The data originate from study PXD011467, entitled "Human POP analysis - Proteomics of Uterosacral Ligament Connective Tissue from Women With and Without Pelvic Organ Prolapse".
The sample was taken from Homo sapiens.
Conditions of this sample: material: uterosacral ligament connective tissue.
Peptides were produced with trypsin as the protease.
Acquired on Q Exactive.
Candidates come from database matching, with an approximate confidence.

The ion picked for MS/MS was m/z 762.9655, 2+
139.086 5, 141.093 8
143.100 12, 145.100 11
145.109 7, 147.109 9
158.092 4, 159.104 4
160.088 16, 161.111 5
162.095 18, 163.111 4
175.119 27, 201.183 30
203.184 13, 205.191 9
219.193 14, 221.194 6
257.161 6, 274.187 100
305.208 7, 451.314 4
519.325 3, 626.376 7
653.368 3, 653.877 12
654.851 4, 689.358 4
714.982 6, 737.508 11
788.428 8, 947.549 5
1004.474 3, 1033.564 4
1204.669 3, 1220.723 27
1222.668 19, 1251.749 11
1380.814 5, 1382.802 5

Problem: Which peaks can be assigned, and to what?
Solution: y1 at 175.119, y2 at 274.187, y6 at 689.358, y7 at 788.428, b1 at 737.508, b6 at 1251.749, b6(2+) at 626.376, y1-NH3 at 158.092, y2-NH3 at 257.161

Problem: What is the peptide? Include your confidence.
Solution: [iTRAQ8plex]-K[iTRAQ8plex]VTAQDVR
Certainty: fairly high, 90%

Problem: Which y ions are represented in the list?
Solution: y1, y2, y6 and y7.